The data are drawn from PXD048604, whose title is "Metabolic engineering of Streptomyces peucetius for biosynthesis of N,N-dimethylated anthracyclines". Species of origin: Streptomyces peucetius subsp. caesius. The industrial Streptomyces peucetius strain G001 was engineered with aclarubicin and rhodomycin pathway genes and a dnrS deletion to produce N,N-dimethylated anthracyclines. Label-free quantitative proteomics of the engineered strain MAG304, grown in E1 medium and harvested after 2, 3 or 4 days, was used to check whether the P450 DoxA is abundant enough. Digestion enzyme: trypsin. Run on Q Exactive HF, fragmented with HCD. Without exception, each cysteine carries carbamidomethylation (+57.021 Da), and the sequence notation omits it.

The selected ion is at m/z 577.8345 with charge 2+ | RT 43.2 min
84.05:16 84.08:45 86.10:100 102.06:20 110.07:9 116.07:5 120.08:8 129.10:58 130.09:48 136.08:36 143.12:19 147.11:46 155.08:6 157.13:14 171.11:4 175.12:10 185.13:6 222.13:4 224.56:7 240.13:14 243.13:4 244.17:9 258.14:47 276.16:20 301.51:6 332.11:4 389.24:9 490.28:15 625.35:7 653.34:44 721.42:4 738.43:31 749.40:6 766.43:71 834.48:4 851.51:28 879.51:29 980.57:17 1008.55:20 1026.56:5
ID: RGLYYLLEK - 0.99
Modified residues: none; Monoisotopic mass: 1153.6495 Da; Error: +4.2 ppm; Intensity explained: 84%; Bonds covered: 5 of 8; Protein: Pup--protein ligase (pafA, A0ABY6I4L8); Residues: 365-373; Taxon: Streptomyces peucetius; Measured neutral mass: 1153.654 Da; Order not shown by the fragments: R1-Y4
Marked peaks: 84.05 is imm. E-H2O, 84.08 is imm. K-NH3, 86.10 is imm. L/I, 102.06 is imm. E, 129.10 is y1-H2O, 130.09 is y1-NH3, 136.08 is imm. Y, 143.12 is GL-CO internal, 147.11 is y1, 171.11 is GL internal, 243.13 is LE internal, 258.14 is y2-H2O, 276.16 is y2, 389.24 is y3, 490.28 is b4, 625.35 is a5, 653.34 is b5, 738.43 is a6, 749.40 is b6-NH3, 766.43 is b6, 851.51 is a7, 879.51 is b7, 1008.55 is b8